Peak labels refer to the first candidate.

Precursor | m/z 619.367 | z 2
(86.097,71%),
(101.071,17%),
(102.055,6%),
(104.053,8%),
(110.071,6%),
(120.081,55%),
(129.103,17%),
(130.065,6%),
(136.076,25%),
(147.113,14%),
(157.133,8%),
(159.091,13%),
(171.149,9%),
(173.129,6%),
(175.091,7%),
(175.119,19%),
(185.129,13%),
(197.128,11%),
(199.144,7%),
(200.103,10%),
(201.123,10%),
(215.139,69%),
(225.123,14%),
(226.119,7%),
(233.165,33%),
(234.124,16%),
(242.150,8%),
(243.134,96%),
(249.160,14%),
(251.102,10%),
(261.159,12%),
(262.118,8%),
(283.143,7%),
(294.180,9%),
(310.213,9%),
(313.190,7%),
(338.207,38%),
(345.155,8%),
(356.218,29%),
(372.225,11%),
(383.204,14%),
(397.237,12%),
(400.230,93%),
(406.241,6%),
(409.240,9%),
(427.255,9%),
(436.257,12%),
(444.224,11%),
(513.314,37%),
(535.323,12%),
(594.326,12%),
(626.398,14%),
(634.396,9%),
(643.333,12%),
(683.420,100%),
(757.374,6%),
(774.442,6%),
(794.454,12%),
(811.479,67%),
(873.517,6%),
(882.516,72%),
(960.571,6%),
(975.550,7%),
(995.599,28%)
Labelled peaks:
  175.119 y1
  400.230 y3
  513.314 y4
  626.398 y5
  683.420 y6
  811.479 y7
  406.241 y7^2+
  882.516 y8
  995.599 y9
  243.134 b2
  356.218 b3
  427.255 b4
  383.204 y3-NH3
  794.454 y7-NH3
  225.123 b2-H2O
  338.207 b3-H2O
  409.240 b4-H2O
  594.326 b6-H2O
  102.055 a1
  215.139 a2
  157.133 int(LA-CO)
  185.129 int(LA)
  200.103 int(AQ)
  226.119 int(PQ)
  313.190 int(LAQ)
  86.097 imm(L/I)
  101.071 imm(Q)
Top hit: ELLAQGLLPQR
Confidence: 99%
Formula: C55H96N16O16
Calculated monoisotopic mass: 1236.7190 Da
Matched intensity: 67%
Bonds covered: 8 of 10
Source protein: Eukaryotic translation initiation factor 3 subunit C (PSYICH_LOCUS3483, A0A9P0CEL0)
Neutral mass: 1236.719 Da
Order taken from the database: E1-L2, P9-Q10

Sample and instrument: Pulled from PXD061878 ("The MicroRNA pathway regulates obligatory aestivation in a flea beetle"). The sample analysed here came from Psylliodes chrysocephalus. Sample details: material: whole body, adult females (pool of 4). Protein digestion was performed with trypsin. For these measurements the instrument was Q Exactive and fragmentation was done by HCD.